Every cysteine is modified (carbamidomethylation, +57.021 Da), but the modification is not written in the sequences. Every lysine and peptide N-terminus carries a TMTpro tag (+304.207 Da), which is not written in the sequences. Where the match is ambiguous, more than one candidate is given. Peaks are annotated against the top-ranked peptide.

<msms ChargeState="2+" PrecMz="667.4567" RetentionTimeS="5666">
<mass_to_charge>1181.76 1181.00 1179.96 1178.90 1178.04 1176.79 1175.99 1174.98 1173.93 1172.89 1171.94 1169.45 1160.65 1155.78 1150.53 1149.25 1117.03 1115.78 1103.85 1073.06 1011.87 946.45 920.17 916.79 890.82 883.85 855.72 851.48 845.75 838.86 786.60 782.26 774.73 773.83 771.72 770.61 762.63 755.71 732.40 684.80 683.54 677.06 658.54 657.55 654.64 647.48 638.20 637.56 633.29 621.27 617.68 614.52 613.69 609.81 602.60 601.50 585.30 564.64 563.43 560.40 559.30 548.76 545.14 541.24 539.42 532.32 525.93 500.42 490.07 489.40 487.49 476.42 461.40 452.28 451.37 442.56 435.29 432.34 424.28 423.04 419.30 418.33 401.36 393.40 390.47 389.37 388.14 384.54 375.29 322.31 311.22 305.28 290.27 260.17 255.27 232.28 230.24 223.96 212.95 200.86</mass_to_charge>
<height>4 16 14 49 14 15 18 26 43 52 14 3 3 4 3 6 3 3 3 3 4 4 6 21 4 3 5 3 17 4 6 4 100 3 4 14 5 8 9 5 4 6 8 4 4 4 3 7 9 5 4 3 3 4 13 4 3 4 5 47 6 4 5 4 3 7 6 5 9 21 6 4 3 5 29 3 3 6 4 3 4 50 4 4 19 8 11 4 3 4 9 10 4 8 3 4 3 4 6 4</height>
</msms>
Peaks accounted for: 388.14 -> y(4)++, 390.47 -> a(1), 418.33 -> b(1), 419.30 -> b(1) 13C, 451.37 -> y(1), 452.28 -> y(1) 13C, 461.40 -> a(2), 489.40 -> b(2), 560.40 -> b(3), 657.55 -> b(4), 770.61 -> b(5), 771.72 -> b(5) 13C, 774.73 -> y(4), 845.75 -> y(5), 916.79 -> y(6)
Top hit: LAAPLLK (99%)
Modifications: only the fixed ones
Chemical formula: C51[13C]14H114N10[15N]4O14
Intensity explained: 36%
Cleavages seen: 6 of 6
Protein match: Delta-1-pyrroline-5-carboxylate synthase (ALDH18A1, P54886)
Taxon: Homo sapiens

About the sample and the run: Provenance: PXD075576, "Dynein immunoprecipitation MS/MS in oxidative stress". The biological source of the sample is Homo sapiens. Protease: trypsin. Instrument and fragmentation method: Orbitrap Eclipse, HCD. The fragment scans are low resolution (about ±0.5 m/z).